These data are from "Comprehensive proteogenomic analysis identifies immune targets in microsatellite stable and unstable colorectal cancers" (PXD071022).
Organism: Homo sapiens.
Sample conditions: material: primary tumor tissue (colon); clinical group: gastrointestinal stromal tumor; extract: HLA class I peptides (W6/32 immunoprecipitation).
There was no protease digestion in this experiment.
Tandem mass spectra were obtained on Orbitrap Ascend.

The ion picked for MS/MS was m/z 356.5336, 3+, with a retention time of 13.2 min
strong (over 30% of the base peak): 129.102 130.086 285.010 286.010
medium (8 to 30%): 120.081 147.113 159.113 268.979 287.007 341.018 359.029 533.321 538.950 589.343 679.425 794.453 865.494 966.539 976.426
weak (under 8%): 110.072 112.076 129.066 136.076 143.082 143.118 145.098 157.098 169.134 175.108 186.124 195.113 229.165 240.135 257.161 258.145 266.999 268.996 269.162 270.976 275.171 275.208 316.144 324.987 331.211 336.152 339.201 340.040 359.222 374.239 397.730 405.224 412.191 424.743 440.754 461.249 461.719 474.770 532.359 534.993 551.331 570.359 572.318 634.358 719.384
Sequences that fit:
1) TTADFRTKK (confidence 0.99)
Mods: none; Theoretical neutral mass: 1066.5771 Da; Cleavages seen: 7 of 8; Protein's organism: Homo sapiens; Precursor neutral mass: 1066.579 Da; Stretches of unproven order: R6-T7
Annotation: y(1) = 147.113, y(2) = 275.208, y(4) = 532.359, y(5) = 679.425, y(6) = 794.453, y(6)²⁺ = 397.730, y(7) = 865.494, y(8) = 966.539, b(8)²⁺ = 461.249, y(1)-H2O = 129.102, y(1)-NH3 = 130.086, y(5)-H2O²⁺ = 331.211, y(8)-H2O²⁺ = 474.770, a(2) = 175.108, int FRT = 405.224, int FRTK = 533.321, imm(F) = 120.081